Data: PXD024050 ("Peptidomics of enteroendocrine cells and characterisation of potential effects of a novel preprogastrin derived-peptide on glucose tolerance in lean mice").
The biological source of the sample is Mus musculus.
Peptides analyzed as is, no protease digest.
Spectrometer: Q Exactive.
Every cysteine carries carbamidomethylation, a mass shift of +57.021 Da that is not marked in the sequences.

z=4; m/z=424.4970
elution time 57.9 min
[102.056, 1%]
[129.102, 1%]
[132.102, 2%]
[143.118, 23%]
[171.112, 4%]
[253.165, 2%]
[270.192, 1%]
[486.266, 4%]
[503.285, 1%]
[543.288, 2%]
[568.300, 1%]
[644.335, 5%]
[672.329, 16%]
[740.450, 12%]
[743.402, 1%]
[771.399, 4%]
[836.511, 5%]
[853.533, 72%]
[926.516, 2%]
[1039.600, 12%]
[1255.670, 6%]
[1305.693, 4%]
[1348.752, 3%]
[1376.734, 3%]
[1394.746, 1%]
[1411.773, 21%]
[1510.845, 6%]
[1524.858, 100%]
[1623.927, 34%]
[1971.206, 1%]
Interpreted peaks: 132.10 (y1 +L), 853.53 (y8), 1039.60 (y10 +GE), 1255.67 (y12 +TD), 1411.77 (y13 +R), 1524.86 (y14 +L), 1623.93 (y15 +V), 171.11 (b2 +AV), 836.51 (y8-NH3), 1394.75 (y13-NH3), 1305.69 (b12-NH3), 143.12 (a2), 270.19 (LR internal), 486.27 (LRTD internal), 102.06 (imm E)
Possible peptides: {"AVLRTDGEPRARLGAL": "90%"}
Monoisotopic mass: 1693.9588 Da | Intensity explained: 83% | Bond coverage: 7 of 15 | Source protein: Cholecystokinin (Cck, P09240) | Precursor neutral mass: 1693.959 Da | Order taken from the database: T5-D6, G7-E8, P9-A15